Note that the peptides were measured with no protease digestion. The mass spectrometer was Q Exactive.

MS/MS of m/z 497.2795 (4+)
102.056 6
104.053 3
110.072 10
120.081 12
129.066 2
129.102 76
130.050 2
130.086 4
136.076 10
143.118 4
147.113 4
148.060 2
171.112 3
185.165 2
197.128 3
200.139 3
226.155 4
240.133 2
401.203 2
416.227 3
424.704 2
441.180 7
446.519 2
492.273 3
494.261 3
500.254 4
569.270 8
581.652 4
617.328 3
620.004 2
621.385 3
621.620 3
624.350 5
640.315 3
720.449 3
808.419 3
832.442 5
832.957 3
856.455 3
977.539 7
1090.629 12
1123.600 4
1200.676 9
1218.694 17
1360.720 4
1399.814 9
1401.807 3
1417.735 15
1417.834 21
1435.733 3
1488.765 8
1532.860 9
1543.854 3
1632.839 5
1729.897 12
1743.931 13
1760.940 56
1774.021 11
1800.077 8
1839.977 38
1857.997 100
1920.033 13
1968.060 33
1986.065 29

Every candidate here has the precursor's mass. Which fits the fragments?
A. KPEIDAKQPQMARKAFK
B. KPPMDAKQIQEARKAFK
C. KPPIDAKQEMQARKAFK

B. Matched ions (b and y): 7 for A, 15 for B and 8 for C.

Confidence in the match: confident, 99%
Peaks accounted for:
102.056,Imm-E
104.053,Imm-M
120.081,Imm-F
129.102,y1-H2O
130.086,y1-NH3
147.113,y1
200.139,internal AK
226.155,b2
441.180,internal PPMD
569.270,b5
620.004,y16 3+
640.315,b6
720.449,y6
832.442,y14 2+
977.539,y8
1090.629,y9
1200.676,y10-H2O
1218.694,y10
1399.814,y12-H2O
1417.834,y12
1532.860,y13
1743.931,y15-NH3
1760.940,y15
1839.977,b16
1857.997,y16